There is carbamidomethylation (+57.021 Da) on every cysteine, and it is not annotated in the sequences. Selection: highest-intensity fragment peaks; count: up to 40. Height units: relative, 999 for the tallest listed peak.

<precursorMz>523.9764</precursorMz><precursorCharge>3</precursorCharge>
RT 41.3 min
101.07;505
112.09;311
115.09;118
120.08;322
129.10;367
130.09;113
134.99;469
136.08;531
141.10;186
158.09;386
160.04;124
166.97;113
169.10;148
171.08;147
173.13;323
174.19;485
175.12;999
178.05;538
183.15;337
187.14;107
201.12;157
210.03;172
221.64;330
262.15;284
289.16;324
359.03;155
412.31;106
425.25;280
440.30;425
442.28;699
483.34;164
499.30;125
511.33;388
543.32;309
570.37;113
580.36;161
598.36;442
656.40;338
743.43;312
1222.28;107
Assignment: RAVLASQTSLTPLGR
Reliability: 0.99
Elemental formula: C67H120N22O21
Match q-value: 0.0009
Source protein: Syntaxin-binding protein 4 (STXBP4, Q6ZWJ1)
Species: Homo sapiens
Fragment annotation:
  175.12 y1
  442.28 y4
  101.07 Q immonium
  598.36 b6
  440.30 b4
  511.33 b5
  158.09 y1-NH3
  656.40 y6
  221.64 y4^2+
  173.13 int(SL-CO)
  743.43 y7
  112.09 R-NH3 immonium
  543.32 y5
  425.25 y4-NH3
  580.36 b6-H2O
  201.12 int(SL)
  570.37 a6

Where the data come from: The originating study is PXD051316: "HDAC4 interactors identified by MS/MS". Source species: Homo sapiens. Conditions of this sample: strain: SK-LMS-1; material: cell lysate; genotype: HDAC4-GFP expression; treatment: HDAC4-GFP pull-down (GFP-Trap beads); extract: immunoprecipitate, in-gel trypsin digest; method: nano LC-MS/MS, Top20 data-dependent acquisition. For digestion, trypsin was used. The method of fragmentation was HCD.